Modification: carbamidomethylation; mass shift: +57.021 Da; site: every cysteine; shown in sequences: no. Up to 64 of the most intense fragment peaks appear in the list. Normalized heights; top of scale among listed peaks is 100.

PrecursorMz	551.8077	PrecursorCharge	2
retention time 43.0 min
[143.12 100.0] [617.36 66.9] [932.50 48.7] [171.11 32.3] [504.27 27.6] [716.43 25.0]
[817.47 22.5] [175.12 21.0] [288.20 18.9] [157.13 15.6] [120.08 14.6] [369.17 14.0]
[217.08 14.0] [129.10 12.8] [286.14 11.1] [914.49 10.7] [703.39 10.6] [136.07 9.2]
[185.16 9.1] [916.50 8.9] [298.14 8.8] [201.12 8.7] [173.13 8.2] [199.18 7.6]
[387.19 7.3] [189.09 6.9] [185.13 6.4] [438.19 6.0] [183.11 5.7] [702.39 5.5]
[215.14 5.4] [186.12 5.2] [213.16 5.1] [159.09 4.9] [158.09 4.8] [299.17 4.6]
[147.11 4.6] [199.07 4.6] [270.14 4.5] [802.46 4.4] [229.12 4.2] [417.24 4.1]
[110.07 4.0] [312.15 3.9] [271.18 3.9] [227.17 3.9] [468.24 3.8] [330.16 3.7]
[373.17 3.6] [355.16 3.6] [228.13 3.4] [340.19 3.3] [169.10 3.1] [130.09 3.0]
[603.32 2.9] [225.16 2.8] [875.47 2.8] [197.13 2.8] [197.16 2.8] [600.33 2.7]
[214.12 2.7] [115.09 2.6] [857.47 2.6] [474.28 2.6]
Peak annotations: 175.12 (y1 +R), 288.20 (y2 +L), 417.24 (y3 +E), 504.27 (y4 +S), 617.36 (y5 +L), 716.43 (y6 +V), 817.47 (y7 +T), 932.50 (y8 +D), 171.11 (b2 +GI), 286.14 (b3 +D), 387.19 (b4 +T), 158.09 (y1-NH3), 271.18 (y2-NH3), 600.33 (y5-NH3), 914.49 (y8-H2O), 369.17 (b4-H2O), 468.24 (b5-H2O), 143.12 (a2), 173.13 (int(TV-CO)), 183.11 (int(TV-H2O)), 185.16 (int(VL-CO)), 189.09 (int(DT-CO)), 199.07 (int(DT-H2O)), 201.12 (int(TV)), 213.16 (int(VL)), 217.08 (int(DT)), 229.12 (int(ID)), 312.15 (int(IDT-H2O)), 330.16 (int(IDT))
Peptide call: GIDTVLSELR, secure, 99%
Modified residues: none
Precursor mass error: -1.9 ppm
Share of listed intensity explained: 72%
Cleavages seen: 8 of 9
Measured neutral mass: 1101.601 Da
Order not shown by the fragments: G1-I2

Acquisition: Experimental condition: organism: human gut metagenome; material: feces (ex vivo cultured gut microbiota). Digestion was done with trypsin. For these measurements the instrument was Orbitrap Exploris 480 and fragmentation was done by HCD.